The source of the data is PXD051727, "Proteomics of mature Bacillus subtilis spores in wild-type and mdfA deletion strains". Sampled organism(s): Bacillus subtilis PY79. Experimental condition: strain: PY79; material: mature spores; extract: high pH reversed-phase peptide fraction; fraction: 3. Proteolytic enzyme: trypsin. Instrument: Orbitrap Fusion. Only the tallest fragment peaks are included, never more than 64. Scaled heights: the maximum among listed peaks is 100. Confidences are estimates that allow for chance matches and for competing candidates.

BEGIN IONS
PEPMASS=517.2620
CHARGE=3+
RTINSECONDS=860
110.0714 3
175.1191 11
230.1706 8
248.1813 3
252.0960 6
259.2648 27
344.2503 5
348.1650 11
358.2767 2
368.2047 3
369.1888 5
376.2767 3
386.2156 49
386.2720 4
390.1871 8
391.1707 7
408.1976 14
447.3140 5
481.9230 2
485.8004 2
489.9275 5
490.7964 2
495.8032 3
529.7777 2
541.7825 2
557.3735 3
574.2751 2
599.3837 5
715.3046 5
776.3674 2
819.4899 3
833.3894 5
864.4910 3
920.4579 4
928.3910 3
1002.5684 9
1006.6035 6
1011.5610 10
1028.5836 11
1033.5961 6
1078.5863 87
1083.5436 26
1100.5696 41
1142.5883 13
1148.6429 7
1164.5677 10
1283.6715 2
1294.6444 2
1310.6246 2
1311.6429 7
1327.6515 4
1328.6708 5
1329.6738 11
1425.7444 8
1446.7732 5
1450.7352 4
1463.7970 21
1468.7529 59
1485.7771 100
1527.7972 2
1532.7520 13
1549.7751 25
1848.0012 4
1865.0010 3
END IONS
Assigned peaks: 175.12 (y1), 386.22 (y3), 776.37 (y7), 386.27 (b1), 1164.57 (b9), 368.20 (y3-18), 369.19 (y3-17), 864.49 (b7-64), 1100.57 (b9-64), 574.28 (b9-17^2+), 358.28 (a1), 1549.78 (prec), 230.17 (intact tag)
Top candidate: [TMT6plex]-RPGSM[Oxidation]GPVDPNR and a sodium ion in place of a proton (+21.982 Da), position not fixed by the fragments
Certainty: 35%
Competing matches: -
Observed mass: 1548.764 Da